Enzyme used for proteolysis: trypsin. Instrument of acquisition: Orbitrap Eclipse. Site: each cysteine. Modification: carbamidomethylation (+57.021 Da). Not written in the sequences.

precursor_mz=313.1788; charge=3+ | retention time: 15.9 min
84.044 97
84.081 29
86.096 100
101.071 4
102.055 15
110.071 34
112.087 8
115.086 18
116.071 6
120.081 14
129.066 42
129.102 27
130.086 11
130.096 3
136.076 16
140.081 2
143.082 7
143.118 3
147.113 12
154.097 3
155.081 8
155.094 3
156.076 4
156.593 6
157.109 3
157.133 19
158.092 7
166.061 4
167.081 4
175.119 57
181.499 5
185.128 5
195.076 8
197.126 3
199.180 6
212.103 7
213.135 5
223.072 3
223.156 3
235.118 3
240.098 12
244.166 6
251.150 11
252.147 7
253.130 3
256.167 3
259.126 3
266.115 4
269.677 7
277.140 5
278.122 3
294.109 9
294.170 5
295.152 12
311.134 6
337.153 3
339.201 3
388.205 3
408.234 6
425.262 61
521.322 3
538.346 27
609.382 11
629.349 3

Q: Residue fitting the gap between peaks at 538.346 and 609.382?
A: The observed gap, 71.036, agrees with the residue mass of alanine (A), 71.037.

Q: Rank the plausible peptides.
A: EQAALLHR, probability 0.99

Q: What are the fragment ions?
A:
* 84.044 = imm E-H2O
* 86.096 = imm L/I
* 101.071 = imm Q
* 102.055 = a1
* 110.071 = imm H
* 112.087 = imm R-NH3
* 115.086 = int AA-CO
* 143.082 = int AA
* 156.593 = y2(2+)
* 157.109 = y1-H2O
* 157.133 = int AL-CO
* 158.092 = y1-NH3
* 175.119 = y1
* 185.128 = int AL
* 213.135 = y3(2+)
* 223.156 = int LH-CO
* 240.098 = b2-H2O
* 251.150 = int LH
* 256.167 = int AAL
* 269.677 = y4(2+)
* 295.152 = y2-NH3
* 311.134 = b3-H2O
* 408.234 = y3-NH3
* 425.262 = y3
* 521.322 = y4-NH3
* 538.346 = y4
* 609.382 = y5

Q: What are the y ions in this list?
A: y1, y2, y3, y4 and y5.

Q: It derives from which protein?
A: Rhoptry neck protein RON8 (RON8, S8F1T4), residues 155 to 162.

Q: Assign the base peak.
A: The m/z 86.096 peak is imm L/I, meaning the immonium ion of leucine or isoleucine.

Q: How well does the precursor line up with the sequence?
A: Taking 313.1786 as the calculated m/z, the error equals +0.5 ppm.